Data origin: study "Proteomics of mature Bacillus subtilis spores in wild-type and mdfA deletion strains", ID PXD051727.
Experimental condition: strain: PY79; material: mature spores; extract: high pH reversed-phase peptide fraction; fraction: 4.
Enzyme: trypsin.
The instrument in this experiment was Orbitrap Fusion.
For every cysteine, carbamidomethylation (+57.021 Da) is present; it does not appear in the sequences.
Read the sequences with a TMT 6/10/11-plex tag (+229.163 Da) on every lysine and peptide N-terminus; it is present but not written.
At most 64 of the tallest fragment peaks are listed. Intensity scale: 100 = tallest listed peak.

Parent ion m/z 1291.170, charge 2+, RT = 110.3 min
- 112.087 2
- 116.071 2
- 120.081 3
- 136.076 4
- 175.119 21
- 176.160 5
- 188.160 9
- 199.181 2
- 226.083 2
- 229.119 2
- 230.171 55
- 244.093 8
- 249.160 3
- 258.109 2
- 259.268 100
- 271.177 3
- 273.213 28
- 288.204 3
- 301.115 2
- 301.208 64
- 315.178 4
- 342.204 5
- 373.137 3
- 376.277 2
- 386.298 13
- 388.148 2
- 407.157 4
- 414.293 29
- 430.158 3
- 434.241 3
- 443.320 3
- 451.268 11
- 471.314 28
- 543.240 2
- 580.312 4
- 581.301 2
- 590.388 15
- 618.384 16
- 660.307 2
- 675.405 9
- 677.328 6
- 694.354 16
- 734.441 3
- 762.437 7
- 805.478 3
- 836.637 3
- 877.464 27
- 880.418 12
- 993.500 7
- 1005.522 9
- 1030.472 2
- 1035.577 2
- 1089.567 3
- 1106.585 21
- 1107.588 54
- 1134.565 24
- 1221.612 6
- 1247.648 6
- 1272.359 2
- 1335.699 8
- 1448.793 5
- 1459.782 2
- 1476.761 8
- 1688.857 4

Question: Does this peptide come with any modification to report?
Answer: No, none to report.

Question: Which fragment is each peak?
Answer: y1 = 175.119; y2 = 288.204; y3 = 451.268; y4 = 580.312; y5 = 694.354; y7 = 880.418; y8 = 993.500; y9 = 1106.585; y10 = 1221.612; b1 = 301.208; b2 = 414.293; b3 = 471.314; b4 = 618.384; b5 = 675.405; b6 = 762.437; b7 = 877.464; b8 = 1005.522; b9 = 1134.565; b10 = 1247.648; y2-NH3 = 271.177; y3-NH3 = 434.241; y5-NH3 = 677.328; y9-NH3 = 1089.567; a1 = 273.213; a2 = 386.298; a3 = 443.320; a4 = 590.388; a6 = 734.441; LD internal = 229.119; DQ internal = 244.093; QE internal = 258.109; GEN internal = 301.115; ILD internal = 342.204; DQE internal = 373.137; GSDQ internal = 388.148; NEY internal = 407.157; GENE internal = 430.158; R-NH3 immonium = 112.087; F immonium = 120.081; Y immonium = 136.076; whole tag = 230.171

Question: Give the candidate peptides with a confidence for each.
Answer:
1) ALGFGSDQEILDLIGENEYLR 99%